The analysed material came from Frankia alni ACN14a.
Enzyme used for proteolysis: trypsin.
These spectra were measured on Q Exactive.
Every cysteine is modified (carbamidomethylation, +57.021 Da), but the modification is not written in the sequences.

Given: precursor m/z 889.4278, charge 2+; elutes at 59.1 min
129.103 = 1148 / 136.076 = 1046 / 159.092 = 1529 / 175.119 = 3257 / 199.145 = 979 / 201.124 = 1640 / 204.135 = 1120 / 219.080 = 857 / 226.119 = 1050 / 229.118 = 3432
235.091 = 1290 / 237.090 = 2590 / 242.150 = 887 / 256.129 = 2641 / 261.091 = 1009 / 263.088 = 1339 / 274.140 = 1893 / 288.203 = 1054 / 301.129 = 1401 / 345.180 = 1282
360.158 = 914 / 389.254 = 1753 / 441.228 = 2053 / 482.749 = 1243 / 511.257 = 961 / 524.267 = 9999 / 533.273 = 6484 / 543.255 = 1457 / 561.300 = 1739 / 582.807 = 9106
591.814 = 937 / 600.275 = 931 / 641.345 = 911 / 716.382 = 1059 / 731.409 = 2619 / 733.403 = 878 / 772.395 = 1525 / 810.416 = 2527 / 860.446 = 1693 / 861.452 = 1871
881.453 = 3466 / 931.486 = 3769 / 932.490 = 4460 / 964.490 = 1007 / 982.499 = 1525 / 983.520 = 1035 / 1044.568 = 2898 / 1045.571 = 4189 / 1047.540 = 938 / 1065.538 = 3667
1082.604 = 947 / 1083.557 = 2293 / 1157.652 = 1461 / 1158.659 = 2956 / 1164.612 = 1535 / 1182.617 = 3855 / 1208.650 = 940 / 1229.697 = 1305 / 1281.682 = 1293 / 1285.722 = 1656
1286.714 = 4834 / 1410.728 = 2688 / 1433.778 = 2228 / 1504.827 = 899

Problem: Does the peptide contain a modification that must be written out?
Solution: No, nothing to report.

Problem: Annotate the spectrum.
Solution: y2 at 237.090, b2 at 301.129, b4 at 543.255, b5 at 600.275, b7 at 810.416, b8 at 881.453, b8++ at 441.228, b9 at 982.499, b10 at 1083.557, b11 at 1182.617, b11++ at 591.814, b12 at 1281.682, b12++ at 641.345, b13 at 1410.728, y2-H2O at 219.080, b9-H2O at 964.490, b9-H2O++ at 482.749, b10-H2O at 1065.538, b10-H2O++ at 533.273, b11-H2O at 1164.612, b11-H2O++ at 582.807, int. VEM at 360.158, imm. Y at 136.076

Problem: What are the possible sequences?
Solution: {"HYLEGPLATTVVEMMS": "99%"}
Probable second peptide in the scan: SSVAFGALLAEGIGDTIR (2+), giving y1 at 175.119, b3 at 274.140, y2 at 288.203, b4 at 345.180, y5 at 561.300, y7 at 731.409, y8 at 860.446, y9 at 931.486, y10 at 1044.568, y11 at 1157.652